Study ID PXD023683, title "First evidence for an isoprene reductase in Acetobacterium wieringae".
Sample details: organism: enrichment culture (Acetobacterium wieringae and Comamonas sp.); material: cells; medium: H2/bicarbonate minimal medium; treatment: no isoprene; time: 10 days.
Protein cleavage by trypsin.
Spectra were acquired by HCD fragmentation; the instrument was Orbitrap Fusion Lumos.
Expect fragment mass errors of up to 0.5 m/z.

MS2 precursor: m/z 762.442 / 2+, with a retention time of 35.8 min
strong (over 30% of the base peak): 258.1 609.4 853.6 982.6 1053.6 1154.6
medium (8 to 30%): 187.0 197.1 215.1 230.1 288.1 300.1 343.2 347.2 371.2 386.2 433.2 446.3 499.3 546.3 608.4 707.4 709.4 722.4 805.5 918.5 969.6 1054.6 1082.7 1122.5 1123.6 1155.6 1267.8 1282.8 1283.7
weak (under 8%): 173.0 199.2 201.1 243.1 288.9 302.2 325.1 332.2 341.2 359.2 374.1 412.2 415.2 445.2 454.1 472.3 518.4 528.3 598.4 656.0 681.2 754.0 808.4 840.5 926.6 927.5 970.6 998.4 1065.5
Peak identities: b11-H2O²⁺ at 609.4, y12 at 1282.8, y4 at 386.2, y12 iso1 at 1283.7, y2-NH3 at 215.1, y9 at 969.6, y10 at 1082.7, y5 at 499.3, y8 at 840.5, y9 iso1 at 970.6, y6 at 598.4, y10-NH3 at 1065.5, b8 at 926.6
Best hit: KIAELEELVIPGGR
P(correct): 0.90
Could also be: nothing close
Theoretical neutral mass: 1522.8719 Da; Intensity explained: 16%; Backbone bonds with an ion: 7 of 13; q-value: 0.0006; Precursor neutral mass: 1522.869 Da; Order taken from the database: K1-I2, A3-E4, E7-L8, P11-R14